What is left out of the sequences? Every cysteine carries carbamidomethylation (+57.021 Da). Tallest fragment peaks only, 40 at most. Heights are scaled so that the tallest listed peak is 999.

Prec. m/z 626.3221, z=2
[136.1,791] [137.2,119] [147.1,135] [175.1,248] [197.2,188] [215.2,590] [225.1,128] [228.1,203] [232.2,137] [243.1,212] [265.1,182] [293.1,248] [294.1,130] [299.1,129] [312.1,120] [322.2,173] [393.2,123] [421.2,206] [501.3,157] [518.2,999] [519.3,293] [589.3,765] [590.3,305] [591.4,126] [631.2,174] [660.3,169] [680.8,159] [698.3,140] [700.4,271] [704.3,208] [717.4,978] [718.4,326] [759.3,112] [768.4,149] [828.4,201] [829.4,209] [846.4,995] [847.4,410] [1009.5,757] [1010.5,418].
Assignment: ELYEQAPVFR
Match probability: 0.99
Chemical formula: C58H86N14O17
Calculated monoisotopic mass: 1250.6295 Da
Precursor mass error: +0.1 ppm
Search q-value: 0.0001
Source protein: Beta-ketoacyl synthase (Tery_3821, Q10Y09)
Location: 561-570
Order not shown by the fragments: E1-L2
Peaks accounted for: imm. Y (136.1); y(1) (175.1); a(2) (215.2); b(2)-H2O (225.1); b(2) (243.1); y(2) (322.2); y(3) (421.2); y(4)-NH3 (501.3); y(4) (518.2); y(4) isotope (519.3); y(5) (589.3); y(5) isotope (590.3); y(6)-NH3 (700.4); y(6) (717.4); y(6) isotope (718.4); y(7)-H2O (828.4); y(7)-NH3 (829.4); y(7) (846.4); y(7) isotope (847.4); y(8) (1009.5); y(8) isotope (1010.5)

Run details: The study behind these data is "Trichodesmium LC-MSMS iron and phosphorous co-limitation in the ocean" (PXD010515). Organism(s): Trichodesmium erythraeum IMS101. Experimental condition: strain: IMS101. Cleavage enzyme: trypsin. Tandem mass spectra were obtained on Orbitrap Fusion. Fragment masses are of low resolution, good to about 0.5 m/z.